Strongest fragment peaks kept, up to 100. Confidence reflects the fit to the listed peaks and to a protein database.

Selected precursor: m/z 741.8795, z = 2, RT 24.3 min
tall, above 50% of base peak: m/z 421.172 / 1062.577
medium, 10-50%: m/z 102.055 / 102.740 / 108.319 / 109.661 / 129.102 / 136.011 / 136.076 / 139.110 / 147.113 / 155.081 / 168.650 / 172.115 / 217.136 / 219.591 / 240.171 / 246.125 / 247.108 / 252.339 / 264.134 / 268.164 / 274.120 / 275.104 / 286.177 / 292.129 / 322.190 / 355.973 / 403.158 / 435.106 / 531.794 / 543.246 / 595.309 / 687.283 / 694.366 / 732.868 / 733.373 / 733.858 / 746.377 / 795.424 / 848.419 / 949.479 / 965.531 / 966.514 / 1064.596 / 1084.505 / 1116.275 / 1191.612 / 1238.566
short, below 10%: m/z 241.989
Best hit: QYEPGITVYDVAK
Reliability: high
Molecular formula: C68H103N15O22
Calculated monoisotopic mass: 1481.7402 Da
Error: +2.9 ppm
Bond coverage: 6 of 12
Protein: Threonine--tRNA ligase (thrS, A0A4P9C758)
Position in protein: 12-24
Taxon: Eubacterium maltosivorans
Observed mass: 1481.744 Da
Order not shown by the fragments: Q1-Y2, G5-I6, T7-V8, Y9-A12
Matched peaks:
- y_1, 147.11
- y_5, 595.31
- y_7, 795.42
- y_9, 965.53
- y_10, 1062.58
- y_10++, 531.79
- y_11, 1191.61
- b_2, 292.13
- b_3, 421.17
- y_1-H2O, 129.10
- b_2-H2O, 274.12
- b_2-NH3, 275.10
- b_3-H2O, 403.16
- a_2, 264.13
- prec-H2O++, 732.87
- int PG, 155.08
- int PGI, 268.16
- immonium E, 102.06
- immonium Y, 136.08
- prec-H2O++ iso1, 733.37

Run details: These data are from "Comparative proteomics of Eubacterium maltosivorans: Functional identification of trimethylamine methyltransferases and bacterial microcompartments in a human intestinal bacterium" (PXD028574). Sample origin: Eubacterium maltosivorans. Eubacterium maltosivorans, a human gut bacterium, was grown on different quaternary amines (carnitine, choline, betaine) and a further condition to identify proteins such as trimethylamine methyltransferases and bacterial microcompartment proteins involved in their degradation. Each condition was done in two biological replicates and analysed by shotgun proteomics. Sample conditions: material: cells; medium: basal medium with 2.5 g/L peptone and 2.5 g/L yeast extract; treatment: carnitine; dose: 20 mM; time: late exponential phase. Digestion of the proteins employed trypsin. Peptides were fragmented with HCD and the spectra were recorded on Orbitrap Exploris 480.